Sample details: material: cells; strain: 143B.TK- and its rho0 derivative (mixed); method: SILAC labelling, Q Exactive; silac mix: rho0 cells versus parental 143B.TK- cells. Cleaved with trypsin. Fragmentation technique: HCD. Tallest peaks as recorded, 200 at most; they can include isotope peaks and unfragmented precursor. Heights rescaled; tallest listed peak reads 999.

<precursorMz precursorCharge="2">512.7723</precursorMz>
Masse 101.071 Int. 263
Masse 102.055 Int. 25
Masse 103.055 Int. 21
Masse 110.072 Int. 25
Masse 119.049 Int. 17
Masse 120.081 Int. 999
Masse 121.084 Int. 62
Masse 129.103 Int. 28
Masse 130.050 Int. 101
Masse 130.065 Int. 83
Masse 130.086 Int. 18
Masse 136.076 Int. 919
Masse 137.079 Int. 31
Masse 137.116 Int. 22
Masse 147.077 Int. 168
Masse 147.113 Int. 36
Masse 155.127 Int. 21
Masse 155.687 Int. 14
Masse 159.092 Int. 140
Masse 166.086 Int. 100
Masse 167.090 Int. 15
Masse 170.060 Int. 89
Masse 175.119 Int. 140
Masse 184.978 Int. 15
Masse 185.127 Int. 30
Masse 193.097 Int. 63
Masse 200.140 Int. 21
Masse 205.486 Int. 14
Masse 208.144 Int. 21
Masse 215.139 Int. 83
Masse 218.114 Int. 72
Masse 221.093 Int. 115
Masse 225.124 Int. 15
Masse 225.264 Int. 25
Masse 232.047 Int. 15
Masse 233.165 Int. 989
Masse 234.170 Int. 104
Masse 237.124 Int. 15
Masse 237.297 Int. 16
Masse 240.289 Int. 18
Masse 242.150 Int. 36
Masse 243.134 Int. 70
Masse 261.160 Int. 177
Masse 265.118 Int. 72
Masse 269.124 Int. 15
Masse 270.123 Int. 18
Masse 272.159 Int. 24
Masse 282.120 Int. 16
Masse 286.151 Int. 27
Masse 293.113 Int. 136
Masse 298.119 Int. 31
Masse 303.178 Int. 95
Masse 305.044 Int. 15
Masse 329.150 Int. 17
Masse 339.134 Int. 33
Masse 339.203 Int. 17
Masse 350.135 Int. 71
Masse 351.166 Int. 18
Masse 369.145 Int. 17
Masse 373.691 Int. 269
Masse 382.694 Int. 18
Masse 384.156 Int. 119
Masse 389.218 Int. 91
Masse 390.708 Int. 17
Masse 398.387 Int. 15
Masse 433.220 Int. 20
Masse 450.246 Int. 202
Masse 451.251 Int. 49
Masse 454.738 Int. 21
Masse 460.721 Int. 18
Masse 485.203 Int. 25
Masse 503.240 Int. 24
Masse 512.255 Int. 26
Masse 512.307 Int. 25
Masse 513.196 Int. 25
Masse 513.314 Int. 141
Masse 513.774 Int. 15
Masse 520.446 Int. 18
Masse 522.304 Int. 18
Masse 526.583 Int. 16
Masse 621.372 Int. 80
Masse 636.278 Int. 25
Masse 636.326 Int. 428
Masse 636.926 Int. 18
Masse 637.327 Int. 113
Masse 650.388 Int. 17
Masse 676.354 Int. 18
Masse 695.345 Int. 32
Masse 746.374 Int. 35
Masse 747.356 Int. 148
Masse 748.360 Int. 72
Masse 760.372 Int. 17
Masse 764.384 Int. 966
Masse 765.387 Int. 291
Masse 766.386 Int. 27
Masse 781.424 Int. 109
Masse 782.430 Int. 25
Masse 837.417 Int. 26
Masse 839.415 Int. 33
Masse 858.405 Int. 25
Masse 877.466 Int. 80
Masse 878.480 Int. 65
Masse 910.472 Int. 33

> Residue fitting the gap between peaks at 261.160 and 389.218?
Measured gap 128.058 versus residue mass 128.059: a match to glutamine (Q).

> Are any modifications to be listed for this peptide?
No, none to report.

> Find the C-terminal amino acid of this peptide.
Arginine (R).

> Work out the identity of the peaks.
101.071: imm. Q
120.081: imm. F
121.084: imm. F isotope
159.092: imm. W
175.119: y1
233.165: a2
234.170: a2 isotope
242.150: internal IQ
261.160: b2
286.151: y2-NH3
303.178: y2
382.694: y5++
389.218: b3
433.220: y3-NH3
450.246: y3
451.251: y3 isotope
636.326: y4
637.327: y4 isotope
747.356: y5-NH3
748.360: y5-NH3 isotope
764.384: y5
765.387: y5 isotope
766.386: y5 2nd isotope
877.466: y6

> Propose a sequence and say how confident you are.
FIQWFQR
Confidence: 99%

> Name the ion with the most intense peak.
The identity of the m/z 120.081 peak is imm. F: the immonium ion of phenylalanine.

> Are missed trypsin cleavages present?
No missed cleavages.